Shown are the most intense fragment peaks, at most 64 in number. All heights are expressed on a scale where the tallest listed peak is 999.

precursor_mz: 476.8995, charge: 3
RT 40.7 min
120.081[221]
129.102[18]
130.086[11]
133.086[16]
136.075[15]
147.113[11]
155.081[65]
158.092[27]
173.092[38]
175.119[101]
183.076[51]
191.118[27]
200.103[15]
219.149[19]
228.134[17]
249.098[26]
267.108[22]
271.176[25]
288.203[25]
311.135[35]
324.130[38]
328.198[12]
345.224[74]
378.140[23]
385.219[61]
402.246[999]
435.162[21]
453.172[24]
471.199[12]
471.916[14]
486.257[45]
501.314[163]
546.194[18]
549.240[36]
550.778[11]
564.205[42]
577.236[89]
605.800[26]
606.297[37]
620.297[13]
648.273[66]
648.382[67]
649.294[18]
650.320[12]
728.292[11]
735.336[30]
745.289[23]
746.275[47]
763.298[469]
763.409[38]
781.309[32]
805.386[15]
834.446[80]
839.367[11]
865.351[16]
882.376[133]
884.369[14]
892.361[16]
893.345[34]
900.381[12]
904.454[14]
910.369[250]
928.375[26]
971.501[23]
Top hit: EAQEHADFVGGLR (prob. 0.99)
Modified residues: none | Molecular formula: C61H93N19O21 | Calculated monoisotopic mass: 1427.6793 Da | Mass error: -1.9 ppm | Share of listed intensity explained: 82% | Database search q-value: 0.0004 | Measured neutral mass: 1427.677 Da | Stretches of unproven order: A2-Q3
Assignments:
- Imm-F, 120.08
- y1-17, 158.09
- a2, 173.09
- y1, 175.12
- b2-18, 183.08
- AQ internal, 200.10
- GGL internal, 228.13
- EH-18 internal, 249.10
- EH internal, 267.11
- y2-17, 271.18
- y2, 288.20
- b3-18, 311.14
- HAD internal, 324.13
- y3-17, 328.20
- y3, 345.22
- y4-17, 385.22
- y4, 402.25
- EHAD internal, 453.17
- HADF internal, 471.20
- y9^2+, 486.26
- y5, 501.31
- y10^2+, 550.78
- b5-18, 577.24
- y11-18^2+, 605.80
- y11-17^2+, 606.30
- b6-18, 648.27
- y6, 648.38
- y12^2+, 650.32
- b7-18, 763.30
- y7, 763.41
- b7, 781.31
- y8, 834.45
- a8, 900.38
- b8-18, 910.37
- b8, 928.38
- y9, 971.50

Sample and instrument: Enzymatic digestion was performed using trypsin. Instrument: Q Exactive; fragmentation: HCD.